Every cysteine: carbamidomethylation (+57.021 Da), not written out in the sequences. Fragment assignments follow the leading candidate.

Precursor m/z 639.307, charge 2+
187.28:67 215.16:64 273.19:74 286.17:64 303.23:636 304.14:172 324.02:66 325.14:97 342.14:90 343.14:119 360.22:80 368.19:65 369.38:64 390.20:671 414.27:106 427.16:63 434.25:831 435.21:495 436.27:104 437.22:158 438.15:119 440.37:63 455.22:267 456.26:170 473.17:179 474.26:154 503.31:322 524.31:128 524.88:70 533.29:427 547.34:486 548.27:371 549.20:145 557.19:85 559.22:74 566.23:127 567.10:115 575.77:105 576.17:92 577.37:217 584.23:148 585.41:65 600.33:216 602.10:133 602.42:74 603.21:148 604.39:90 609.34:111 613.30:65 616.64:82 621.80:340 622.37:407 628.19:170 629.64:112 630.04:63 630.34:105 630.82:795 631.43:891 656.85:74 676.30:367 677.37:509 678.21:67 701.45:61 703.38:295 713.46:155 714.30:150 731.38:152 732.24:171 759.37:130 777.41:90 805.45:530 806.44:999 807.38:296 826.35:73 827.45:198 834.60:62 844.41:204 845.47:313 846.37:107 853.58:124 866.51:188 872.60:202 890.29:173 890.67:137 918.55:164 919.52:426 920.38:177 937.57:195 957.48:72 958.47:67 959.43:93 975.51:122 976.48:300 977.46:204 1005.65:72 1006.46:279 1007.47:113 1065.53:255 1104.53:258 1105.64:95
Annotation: 303.23 y2+, 434.25 y3+, 547.34 y4+, 676.30 y5+, 805.45 y6+, 918.55 y7+, 1005.65 y8+, 503.31 y8++, 273.19 b4+, 360.22 b5+, 602.42 b7+, 731.38 b8+, 844.41 b9+, 975.51 b10+, 286.17 y2-NH3+, 342.14 b5-H2O+, 455.22 b6-H2O+, 584.23 b7-H2O+, 826.35 b9-H2O+, 957.48 b10-H2O+, 703.38 a8+, 630.34 precursor-H2O++, 585.41 b7-H2O+ M+1
Assignment: AGGSSLEELMQR (very strong)
Molecular formula: C51H88N16O20S; Theoretical neutral mass: 1276.6082 Da; Share of listed intensity explained: 26%; Bond coverage: 7 of 11; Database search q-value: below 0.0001; From protein: RNA helicase (AB1Y20_015818, A0AB34JYU7); Position in protein: 130-141; Organism: Prymnesium parvum

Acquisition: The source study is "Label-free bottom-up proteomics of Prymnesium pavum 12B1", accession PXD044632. The sample analysed here came from Prymnesium parvum. Conditions of this sample: strain: 12B1; material: lyophilized cell pellet; extract: tryptic peptides (urea/SDS lysate). Protein digestion was performed with trypsin. Fragment spectra were generated by CID and measured on Orbitrap Fusion. The fragment scans are low resolution (about ±0.5 m/z).